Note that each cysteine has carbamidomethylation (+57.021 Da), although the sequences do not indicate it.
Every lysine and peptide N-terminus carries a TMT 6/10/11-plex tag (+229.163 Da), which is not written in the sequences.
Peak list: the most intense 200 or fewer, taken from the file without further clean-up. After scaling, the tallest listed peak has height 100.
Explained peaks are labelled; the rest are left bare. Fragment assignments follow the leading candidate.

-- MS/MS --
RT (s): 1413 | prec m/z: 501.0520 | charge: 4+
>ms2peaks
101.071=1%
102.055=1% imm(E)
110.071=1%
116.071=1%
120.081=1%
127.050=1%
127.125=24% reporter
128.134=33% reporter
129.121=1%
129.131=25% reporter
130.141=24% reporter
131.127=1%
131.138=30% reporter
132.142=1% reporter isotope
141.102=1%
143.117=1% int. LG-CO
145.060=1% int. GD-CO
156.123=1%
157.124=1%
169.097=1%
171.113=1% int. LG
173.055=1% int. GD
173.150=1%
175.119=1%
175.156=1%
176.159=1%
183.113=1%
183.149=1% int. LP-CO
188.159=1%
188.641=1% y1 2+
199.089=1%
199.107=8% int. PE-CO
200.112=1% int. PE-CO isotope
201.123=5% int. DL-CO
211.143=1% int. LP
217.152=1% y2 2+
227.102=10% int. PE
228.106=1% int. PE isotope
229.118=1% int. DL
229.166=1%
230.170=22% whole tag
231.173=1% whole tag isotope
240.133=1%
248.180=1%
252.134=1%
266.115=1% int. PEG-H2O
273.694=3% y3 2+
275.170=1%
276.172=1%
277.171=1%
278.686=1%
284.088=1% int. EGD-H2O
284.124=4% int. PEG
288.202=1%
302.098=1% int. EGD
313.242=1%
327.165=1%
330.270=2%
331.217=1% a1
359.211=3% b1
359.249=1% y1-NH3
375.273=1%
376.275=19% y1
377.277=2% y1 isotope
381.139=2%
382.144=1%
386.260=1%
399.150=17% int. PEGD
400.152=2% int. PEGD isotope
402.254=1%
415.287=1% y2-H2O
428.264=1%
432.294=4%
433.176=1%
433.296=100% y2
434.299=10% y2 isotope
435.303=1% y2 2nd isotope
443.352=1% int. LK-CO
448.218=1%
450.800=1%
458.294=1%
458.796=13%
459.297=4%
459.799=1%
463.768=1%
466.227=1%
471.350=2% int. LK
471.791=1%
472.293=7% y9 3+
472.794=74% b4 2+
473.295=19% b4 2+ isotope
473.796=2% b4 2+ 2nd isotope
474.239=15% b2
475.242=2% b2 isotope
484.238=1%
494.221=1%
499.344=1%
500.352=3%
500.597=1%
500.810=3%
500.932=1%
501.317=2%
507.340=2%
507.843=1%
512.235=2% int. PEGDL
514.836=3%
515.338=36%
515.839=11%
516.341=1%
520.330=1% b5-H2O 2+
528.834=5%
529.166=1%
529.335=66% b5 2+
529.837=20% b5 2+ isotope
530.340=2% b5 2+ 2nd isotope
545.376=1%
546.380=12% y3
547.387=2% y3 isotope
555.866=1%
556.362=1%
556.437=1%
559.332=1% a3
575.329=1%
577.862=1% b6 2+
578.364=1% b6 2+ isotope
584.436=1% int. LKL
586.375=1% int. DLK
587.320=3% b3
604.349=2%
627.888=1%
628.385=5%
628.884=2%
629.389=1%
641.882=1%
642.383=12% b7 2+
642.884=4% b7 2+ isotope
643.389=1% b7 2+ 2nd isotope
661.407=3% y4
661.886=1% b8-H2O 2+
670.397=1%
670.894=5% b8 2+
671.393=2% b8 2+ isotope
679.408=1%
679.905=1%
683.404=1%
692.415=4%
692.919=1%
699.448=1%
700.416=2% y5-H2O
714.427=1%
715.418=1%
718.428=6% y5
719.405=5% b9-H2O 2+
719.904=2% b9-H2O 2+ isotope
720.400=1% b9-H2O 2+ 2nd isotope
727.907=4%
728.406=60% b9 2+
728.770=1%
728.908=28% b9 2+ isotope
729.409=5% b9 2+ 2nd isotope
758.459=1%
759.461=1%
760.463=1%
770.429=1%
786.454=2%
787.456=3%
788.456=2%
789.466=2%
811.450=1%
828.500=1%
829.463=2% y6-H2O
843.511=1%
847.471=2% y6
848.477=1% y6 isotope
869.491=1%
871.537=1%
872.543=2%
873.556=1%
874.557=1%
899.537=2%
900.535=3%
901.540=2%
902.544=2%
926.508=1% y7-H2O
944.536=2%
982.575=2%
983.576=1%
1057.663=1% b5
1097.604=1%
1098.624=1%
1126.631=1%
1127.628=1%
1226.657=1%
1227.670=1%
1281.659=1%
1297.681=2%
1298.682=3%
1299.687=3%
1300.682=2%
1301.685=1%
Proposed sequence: EDLKLPEGDLGK
Confidence: near certain, 99%
Alternatives: -
Molecular formula: C81[13C]12H156N17[15N]3O27 | Precursor mass error: +1.3 ppm | Observed mass: 2000.179 Da | Order taken from the database: none

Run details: The sample comes from Gallus gallus. Recorded for this sample: strain: specific-pathogen-free chicken; material: bursa of Fabricius; fraction: 8. Proteins were digested with trypsin. Instrument: Q Exactive Plus; fragmentation: HCD.